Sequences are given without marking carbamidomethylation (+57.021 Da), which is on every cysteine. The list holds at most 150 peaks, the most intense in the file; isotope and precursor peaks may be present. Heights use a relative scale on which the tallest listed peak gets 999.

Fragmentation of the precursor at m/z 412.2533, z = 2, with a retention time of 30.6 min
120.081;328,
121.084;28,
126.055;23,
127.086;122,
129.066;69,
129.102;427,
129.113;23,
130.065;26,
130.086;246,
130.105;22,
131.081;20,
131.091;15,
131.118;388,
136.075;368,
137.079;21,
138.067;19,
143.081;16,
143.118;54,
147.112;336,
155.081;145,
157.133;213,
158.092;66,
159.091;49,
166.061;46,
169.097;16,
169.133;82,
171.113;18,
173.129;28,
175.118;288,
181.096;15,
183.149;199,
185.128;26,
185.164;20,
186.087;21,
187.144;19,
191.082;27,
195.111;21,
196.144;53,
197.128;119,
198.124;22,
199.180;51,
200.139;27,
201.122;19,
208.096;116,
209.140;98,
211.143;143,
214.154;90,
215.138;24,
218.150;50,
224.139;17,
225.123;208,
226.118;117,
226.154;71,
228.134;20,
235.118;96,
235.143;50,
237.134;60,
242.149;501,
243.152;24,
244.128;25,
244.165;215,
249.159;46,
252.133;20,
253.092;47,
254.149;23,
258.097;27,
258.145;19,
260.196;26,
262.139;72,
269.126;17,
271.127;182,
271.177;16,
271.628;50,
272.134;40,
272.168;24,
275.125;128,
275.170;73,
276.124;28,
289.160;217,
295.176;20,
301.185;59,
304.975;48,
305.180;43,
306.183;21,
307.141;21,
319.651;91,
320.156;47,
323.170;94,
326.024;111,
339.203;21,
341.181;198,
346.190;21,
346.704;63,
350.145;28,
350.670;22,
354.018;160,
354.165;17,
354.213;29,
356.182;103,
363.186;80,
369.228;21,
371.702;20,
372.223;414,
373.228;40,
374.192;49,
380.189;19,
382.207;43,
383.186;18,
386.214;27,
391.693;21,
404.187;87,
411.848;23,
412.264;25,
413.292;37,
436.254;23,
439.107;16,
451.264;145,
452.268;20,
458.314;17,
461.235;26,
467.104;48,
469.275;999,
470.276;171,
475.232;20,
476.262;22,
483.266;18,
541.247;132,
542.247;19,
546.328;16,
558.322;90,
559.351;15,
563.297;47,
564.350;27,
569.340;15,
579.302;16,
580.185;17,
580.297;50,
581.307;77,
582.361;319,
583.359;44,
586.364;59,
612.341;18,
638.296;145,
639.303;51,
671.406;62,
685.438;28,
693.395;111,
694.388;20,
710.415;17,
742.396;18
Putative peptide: LQLPPGAK, 99%
Modifications: none
Chemical formula: C38H66N10O10
Error: -5.2 ppm
Source protein: NHL repeat-containing protein 2 (Nhlrc2, Q8BZW8)
Protein positions: 619-626
Labelled peaks:
129.10: y1-H2O+
130.09: y1-NH3+
131.09: y1-NH3+ isotope
147.11: y1+
200.14: y2-H2O+
201.12: y2-NH3+
214.15: a2+
218.15: y2+
224.14: b2-H2O+
225.12: b2-NH3+
226.12: PGA internal
235.14: y5++
242.15: b2+
243.15: b2+ isotope
252.13: PPG internal
258.15: y3-NH3+
275.17: y3+
323.17: PPGA internal
339.20: QLP internal
354.21: y4-H2O+
372.22: y4+
373.23: y4+ isotope
436.25: QLPP internal
469.28: y5+
470.28: y5+ isotope
582.36: y6+
583.36: y6+ isotope
693.40: y7-NH3+
710.42: y7+

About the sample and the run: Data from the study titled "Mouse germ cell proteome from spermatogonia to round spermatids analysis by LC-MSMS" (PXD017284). Organism of origin: Mus musculus. Proteins were digested with trypsin. The instrument was Q Exactive HF, and the fragmentation method was HCD.